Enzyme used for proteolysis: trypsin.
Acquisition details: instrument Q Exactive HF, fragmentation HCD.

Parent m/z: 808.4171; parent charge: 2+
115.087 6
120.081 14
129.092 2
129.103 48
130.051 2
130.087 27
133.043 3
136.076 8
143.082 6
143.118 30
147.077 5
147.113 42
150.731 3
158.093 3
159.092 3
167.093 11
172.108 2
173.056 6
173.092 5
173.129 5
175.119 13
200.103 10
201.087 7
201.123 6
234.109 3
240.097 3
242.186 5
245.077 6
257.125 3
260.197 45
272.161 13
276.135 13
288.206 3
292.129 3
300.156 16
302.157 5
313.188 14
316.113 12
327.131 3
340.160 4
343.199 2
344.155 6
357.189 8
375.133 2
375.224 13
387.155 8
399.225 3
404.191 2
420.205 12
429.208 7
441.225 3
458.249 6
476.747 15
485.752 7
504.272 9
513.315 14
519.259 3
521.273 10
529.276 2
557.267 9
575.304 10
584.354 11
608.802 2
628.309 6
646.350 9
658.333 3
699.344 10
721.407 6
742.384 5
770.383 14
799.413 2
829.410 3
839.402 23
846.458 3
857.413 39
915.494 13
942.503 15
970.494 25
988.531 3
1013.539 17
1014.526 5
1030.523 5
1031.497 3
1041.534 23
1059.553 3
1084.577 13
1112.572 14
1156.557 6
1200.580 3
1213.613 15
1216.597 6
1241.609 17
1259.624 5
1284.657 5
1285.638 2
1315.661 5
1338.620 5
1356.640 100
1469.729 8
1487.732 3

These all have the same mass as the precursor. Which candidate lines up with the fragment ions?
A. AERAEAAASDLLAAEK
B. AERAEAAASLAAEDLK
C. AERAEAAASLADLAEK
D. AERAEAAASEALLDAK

It's B: AERAEAAASLAAEDLK.

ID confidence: 0.99
Assigned peaks: 115.087 -> int. AA-CO, 129.103 -> y1-H2O, 130.087 -> y1-NH3, 143.082 -> int. AA, 147.113 -> y1, 173.092 -> a2, 173.129 -> int. SL-CO, 201.087 -> b2, 201.123 -> int. SL, 242.186 -> y2-H2O, 245.077 -> int. ED, 260.197 -> y2, 272.161 -> int. ASL, 316.113 -> int. AED, 340.160 -> b3-NH3, 343.199 -> int. AASL, 357.189 -> b3, 375.224 -> y3, 420.205 -> b9-H2O²⁺, 429.208 -> b9²⁺, 476.747 -> b10-H2O²⁺, 485.752 -> b10²⁺, 504.272 -> y4, 521.273 -> b11²⁺, 529.276 -> a5, 557.267 -> b5, 575.304 -> y5, 628.309 -> b6, 646.350 -> y6, 699.344 -> b7, 742.384 -> a8, 770.383 -> b8, 799.413 -> prec-H2O²⁺, 839.402 -> b9-H2O, 846.458 -> y8, 857.413 -> b9, 942.503 -> a10, 970.494 -> b10, 988.531 -> y10, 1013.539 -> a11, 1041.534 -> b11, 1084.577 -> a12, 1112.572 -> b12, 1213.613 -> a13, 1241.609 -> b13, 1338.620 -> b14-H2O, 1356.640 -> b14, 1469.729 -> b15